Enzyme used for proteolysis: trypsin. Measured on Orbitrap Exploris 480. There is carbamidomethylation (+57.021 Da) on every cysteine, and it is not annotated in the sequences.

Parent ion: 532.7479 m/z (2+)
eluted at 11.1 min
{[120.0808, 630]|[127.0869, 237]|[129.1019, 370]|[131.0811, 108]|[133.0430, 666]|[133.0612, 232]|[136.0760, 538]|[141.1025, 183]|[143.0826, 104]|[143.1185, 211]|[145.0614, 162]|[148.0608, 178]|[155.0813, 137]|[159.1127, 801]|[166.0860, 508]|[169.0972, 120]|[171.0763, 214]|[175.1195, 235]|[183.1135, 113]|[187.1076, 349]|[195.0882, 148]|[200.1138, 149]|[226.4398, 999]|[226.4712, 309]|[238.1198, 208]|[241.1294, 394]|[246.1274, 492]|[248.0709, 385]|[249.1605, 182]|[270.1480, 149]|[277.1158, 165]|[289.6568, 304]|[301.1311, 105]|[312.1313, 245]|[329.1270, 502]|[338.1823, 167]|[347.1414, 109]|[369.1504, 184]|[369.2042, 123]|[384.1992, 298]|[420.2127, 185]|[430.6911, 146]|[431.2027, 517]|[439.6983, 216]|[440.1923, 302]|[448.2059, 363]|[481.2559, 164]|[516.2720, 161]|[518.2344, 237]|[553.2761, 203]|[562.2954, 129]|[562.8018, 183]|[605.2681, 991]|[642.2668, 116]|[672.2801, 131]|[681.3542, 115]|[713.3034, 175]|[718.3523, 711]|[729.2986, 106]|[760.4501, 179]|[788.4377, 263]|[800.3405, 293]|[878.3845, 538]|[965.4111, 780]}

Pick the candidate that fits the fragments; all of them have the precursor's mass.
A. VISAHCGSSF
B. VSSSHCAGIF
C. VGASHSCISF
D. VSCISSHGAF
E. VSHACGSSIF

Choice D (VSCISSHGAF). b and y ions matched: 2 for A, 6 for B, 2 for C, 10 for D and 5 for E.

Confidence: fairly confident, 90%
Annotation:
y1 166.09
y4 431.20
y5 518.23
y6 605.27
y7 718.35
y8 878.38
y8^2+ 439.70
y9 965.41
b2 187.11
b3 347.14
y8-18^2+ 430.69
b2-18 169.10
b3-18 329.13
a2 159.11
internal-SSH 312.13
internal-SSHG 369.15
immonium F 120.08
immonium C(cam) 133.04